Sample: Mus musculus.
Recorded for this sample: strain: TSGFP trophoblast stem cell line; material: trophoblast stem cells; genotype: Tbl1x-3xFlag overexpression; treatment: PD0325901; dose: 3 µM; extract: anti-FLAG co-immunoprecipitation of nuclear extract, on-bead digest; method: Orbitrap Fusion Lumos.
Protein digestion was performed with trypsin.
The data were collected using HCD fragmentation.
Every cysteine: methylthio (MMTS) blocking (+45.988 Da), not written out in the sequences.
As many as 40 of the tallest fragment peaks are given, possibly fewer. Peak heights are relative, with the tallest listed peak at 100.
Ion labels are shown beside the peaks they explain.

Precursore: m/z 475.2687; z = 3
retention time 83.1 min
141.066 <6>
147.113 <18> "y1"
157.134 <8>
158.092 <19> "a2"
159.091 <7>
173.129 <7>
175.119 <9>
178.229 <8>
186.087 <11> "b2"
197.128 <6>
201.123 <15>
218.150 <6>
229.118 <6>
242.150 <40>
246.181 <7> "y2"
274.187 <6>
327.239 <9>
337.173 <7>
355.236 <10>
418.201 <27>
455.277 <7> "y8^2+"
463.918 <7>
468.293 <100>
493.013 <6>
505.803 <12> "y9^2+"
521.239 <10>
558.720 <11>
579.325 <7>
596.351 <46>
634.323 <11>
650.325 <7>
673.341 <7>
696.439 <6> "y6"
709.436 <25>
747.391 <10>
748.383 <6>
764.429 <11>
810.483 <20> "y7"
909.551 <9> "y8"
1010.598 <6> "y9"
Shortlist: {"NADLTVNSHLIVK": "very strong, 99%"}
Molecular formula: C62H106N18O20
Theoretical neutral mass: 1422.7831 Da
Cleavages seen: 7 of 12
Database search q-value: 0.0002
Protein match: Protein SON (Son, Q9QX47)
Location: 1560-1572
Protein's organism: Mus musculus
Measured neutral mass: 1422.784 Da
Order not shown by the fragments: N1-A2, D3-L4, S8-I11
Looks chimeric with: AGLLQPPVR/2 at m/z 475.79, with y1 175.119, b3 242.150, y2 274.187, b4 355.236, y4 468.293, y5 596.351, y6 709.436